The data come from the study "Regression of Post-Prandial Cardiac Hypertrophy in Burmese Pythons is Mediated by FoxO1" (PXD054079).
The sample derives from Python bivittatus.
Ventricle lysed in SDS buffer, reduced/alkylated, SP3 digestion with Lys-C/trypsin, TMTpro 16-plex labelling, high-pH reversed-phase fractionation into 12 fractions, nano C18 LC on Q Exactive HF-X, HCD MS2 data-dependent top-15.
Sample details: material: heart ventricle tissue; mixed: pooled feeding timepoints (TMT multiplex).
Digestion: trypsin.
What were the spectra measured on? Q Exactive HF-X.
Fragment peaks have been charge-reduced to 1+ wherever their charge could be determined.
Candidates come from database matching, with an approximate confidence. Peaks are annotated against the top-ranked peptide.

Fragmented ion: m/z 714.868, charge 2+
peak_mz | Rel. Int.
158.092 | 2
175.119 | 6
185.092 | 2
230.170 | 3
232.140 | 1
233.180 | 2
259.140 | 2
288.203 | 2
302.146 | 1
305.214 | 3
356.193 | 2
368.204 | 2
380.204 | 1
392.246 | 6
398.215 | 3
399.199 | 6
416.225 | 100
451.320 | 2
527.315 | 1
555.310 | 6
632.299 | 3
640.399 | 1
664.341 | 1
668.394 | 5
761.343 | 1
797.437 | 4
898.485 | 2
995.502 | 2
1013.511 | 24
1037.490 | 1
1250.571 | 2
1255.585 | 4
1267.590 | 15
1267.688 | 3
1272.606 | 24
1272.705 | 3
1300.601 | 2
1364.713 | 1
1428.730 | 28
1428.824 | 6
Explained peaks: 175.12 [y1], 232.14 [y2], 416.23 [y4], 632.30 [y6], 761.34 [y7], 1037.49 [y9], 392.25 [b1], 555.31 [b2], 668.39 [b3], 797.44 [b4], 898.49 [b5], 1013.51 [b6], 158.09 [y1-NH3], 302.15 [y3-NH3], 398.22 [y4-H2O], 399.20 [y4-NH3], 995.50 [b6-H2O], 527.32 [a2], 640.40 [a3], 1428.73 [precursor], 185.09 [internal PS], 305.21 [tag ion]
Likeliest peptide: [+304.2071]-SYIETDPSGR
Confidence in the match: almost certain
Close rivals: n/a
Formula: C55[13C]7H98N14[15N]2O22
Monoisotopic mass: 1427.7217 Da
Intensity explained: 73%
Protein match: Scinderin (SCIN, A0A9F2R1B7)
Residues: 677-686
Species: Python bivittatus
Precursor neutral mass: 1427.721 Da